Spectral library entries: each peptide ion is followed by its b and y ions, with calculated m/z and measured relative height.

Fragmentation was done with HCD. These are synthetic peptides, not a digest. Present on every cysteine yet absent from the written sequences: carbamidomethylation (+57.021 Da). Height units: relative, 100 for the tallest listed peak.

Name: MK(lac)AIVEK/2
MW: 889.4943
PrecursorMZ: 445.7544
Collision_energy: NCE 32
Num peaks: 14
147.113 45 y(1)
258.646 1 b(4)++
276.155 29 y(2)
332.164 37 b(2)
372.702 1 b(6)++
375.224 37 y(3)
380.234 8 y(6)++
403.201 34 b(3)
488.308 18 y(4)
516.285 16 b(4)
559.345 100 y(5)
615.353 5 b(5)
744.396 1 b(6)
759.461 65 y(6)

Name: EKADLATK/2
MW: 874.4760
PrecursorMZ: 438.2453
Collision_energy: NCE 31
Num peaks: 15
147.113 100 y(1)
248.160 87 y(2)
258.145 13 b(2)
279.150 1 b(5)++
309.676 4 y(6)++
319.198 85 y(3)
365.193 4 b(7)++
373.724 1 y(7)++
432.282 71 y(4)
444.209 24 b(4)
547.309 6 y(5)
557.293 7 b(5)
618.346 34 y(6)
628.330 6 b(6)
729.378 7 b(7)

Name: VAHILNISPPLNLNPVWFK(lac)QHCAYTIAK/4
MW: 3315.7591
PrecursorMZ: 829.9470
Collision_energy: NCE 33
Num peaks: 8
147.113 100 y(1)
218.150 12 y(2)
308.172 22 b(3)
421.256 20 b(4)
473.279 17 b(9)++
648.383 47 b(6)
761.467 20 b(7)
848.499 44 b(8)

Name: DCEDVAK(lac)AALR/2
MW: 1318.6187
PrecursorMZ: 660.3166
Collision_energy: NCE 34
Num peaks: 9
175.119 30 y(1)
288.203 8 y(2)
359.240 15 y(3)
430.277 33 y(4)
630.393 35 y(5)
701.430 100 y(6)
800.499 43 y(7)
915.526 66 y(8)
1044.568 66 y(9)

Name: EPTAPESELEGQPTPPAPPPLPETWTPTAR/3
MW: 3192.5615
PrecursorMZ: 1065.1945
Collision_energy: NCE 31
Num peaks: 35
175.119 6 y(1)
227.103 3 b(2)
246.156 1 y(2)
273.156 1 y(5)++
399.187 2 b(4)
444.257 5 y(4)
496.240 1 b(5)
529.767 11 y(9)++
545.304 4 y(5)
625.283 1 b(6)
634.835 2 y(11)++
683.362 16 y(12)++
712.315 1 b(7)
731.383 3 y(6)
731.888 69 y(13)++
767.407 2 y(14)++
815.933 2 y(15)++
832.431 2 y(7)
841.357 4 b(8)
864.459 100 y(16)++
954.441 1 b(9)
1058.526 8 y(9)
1083.484 4 b(10)
1140.505 2 b(11)
1268.564 13 b(12)
1268.663 6 y(11)
1365.617 1 b(13)
1365.716 10 y(12)
1433.717 1 y(27)++
1462.769 21 y(13)
1466.665 7 b(14)
1533.806 1 y(14)
1630.859 2 y(15)
1727.911 4 y(16)
1731.807 2 b(17)

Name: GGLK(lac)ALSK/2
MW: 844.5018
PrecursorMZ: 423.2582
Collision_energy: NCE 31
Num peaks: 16
115.050 14 b(2)
147.113 58 y(1)
228.134 20 b(3)
234.145 59 y(2)
309.695 11 y(5)++
347.229 23 y(3)
366.237 57 y(6)++
394.747 8 y(7)++
418.266 61 y(4)
428.250 7 b(4)
499.287 6 b(5)
612.372 1 b(6)
618.382 100 y(5)
699.404 1 b(7)
731.466 17 y(6)
788.488 2 y(7)

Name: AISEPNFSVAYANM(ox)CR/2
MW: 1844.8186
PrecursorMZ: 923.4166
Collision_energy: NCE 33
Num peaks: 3
175.119 41 y(1)
185.128 100 b(2)
272.160 55 b(3)

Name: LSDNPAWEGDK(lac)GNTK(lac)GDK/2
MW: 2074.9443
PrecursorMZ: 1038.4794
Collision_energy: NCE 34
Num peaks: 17
147.113 12 y(1)
201.123 15 b(2)
316.150 14 b(3)
319.161 23 y(3)
430.193 22 b(4)
519.277 22 y(4)
620.325 21 y(5)
784.362 14 b(7)
791.389 37 y(7)
823.886 14 y(14)++
991.505 27 y(8)
1106.532 15 y(9)
1163.554 100 y(10)
1292.596 70 y(11)
1478.676 42 y(12)
1549.713 11 y(13)
1646.766 25 y(14)

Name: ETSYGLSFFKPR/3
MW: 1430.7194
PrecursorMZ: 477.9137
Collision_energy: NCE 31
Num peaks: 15
175.119 29 y(1)
272.172 37 y(2)
318.130 3 b(3)
347.705 21 y(5)++
391.221 55 y(6)++
400.267 35 y(3)
447.763 33 y(7)++
476.274 100 y(8)++
547.335 59 y(4)
557.806 49 y(9)++
601.322 23 y(10)++
694.404 33 y(5)
781.436 73 y(6)
894.520 3 y(7)
951.541 13 y(8)

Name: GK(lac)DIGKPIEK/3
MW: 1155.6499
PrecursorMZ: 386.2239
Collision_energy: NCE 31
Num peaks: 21
147.113 37 y(1)
243.650 57 y(4)++
258.145 64 b(2)
276.155 29 y(2)
307.697 2 y(5)++
336.208 17 y(6)++
373.172 52 b(3)
384.716 1 b(7)++
389.239 13 y(3)
392.750 29 y(7)++
441.258 3 b(8)++
450.263 54 y(8)++
486.292 100 y(4)
550.322 12 y(9)++
614.387 6 y(5)
671.372 3 b(6)
671.409 59 y(6)
768.425 1 b(7)
784.493 1 y(7)
881.509 2 b(8)
899.520 1 y(8)

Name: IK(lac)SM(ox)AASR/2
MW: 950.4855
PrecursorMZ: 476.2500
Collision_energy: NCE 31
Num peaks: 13
175.119 6 y(1)
262.151 7 y(2)
276.134 1 y(5)++
314.207 33 b(2)
333.188 7 y(3)
401.239 5 b(3)
404.225 10 y(4)
419.708 22 y(7)++
548.275 1 b(4)
551.261 10 y(5)
619.312 1 b(5)
638.293 100 y(6)
838.409 27 y(7)

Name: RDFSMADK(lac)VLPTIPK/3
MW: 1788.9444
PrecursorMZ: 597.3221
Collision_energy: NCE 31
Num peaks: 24
147.113 35 y(1)
244.166 100 y(2)
278.179 14 y(5)++
334.721 1 y(6)++
357.250 13 y(3)
384.255 2 y(7)++
419.204 10 b(3)
458.297 2 y(4)
506.236 9 b(4)
512.232 24 b(8)++
541.826 1 y(9)++
555.350 64 y(5)
561.766 2 b(9)++
637.276 22 b(5)
668.434 39 y(6)
686.381 6 y(12)++
708.313 15 b(6)
717.358 2 b(12)++
767.503 21 y(7)
817.429 1 y(14)++
823.340 36 b(7)
1023.456 48 b(8)
1082.646 6 y(9)
1122.525 10 b(9)

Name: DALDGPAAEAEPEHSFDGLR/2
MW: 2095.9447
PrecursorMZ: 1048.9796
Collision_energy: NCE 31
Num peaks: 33
175.119 56 y(1)
187.071 29 b(2)
300.155 6 b(3)
345.224 89 y(3)
460.251 21 y(4)
472.204 5 b(5)
569.257 29 b(6)
607.320 3 y(5)
629.297 3 y(11)++
640.294 18 b(7)
694.352 37 y(6)
711.331 21 b(8)
729.336 12 y(13)++
745.823 2 b(15)++
764.855 1 y(14)++
813.381 2 y(15)++
819.358 2 b(16)++
831.411 22 y(7)
840.373 13 b(9)
841.892 35 y(16)++
899.406 3 y(17)++
911.411 13 b(10)
955.948 10 y(18)++
991.466 6 y(19)++
1057.506 100 y(9)
1186.549 24 y(10)
1257.586 35 y(11)
1386.628 27 y(12)
1403.607 2 b(14)
1457.666 42 y(13)
1682.777 2 y(16)
1797.804 9 y(17)
1809.756 3 b(18)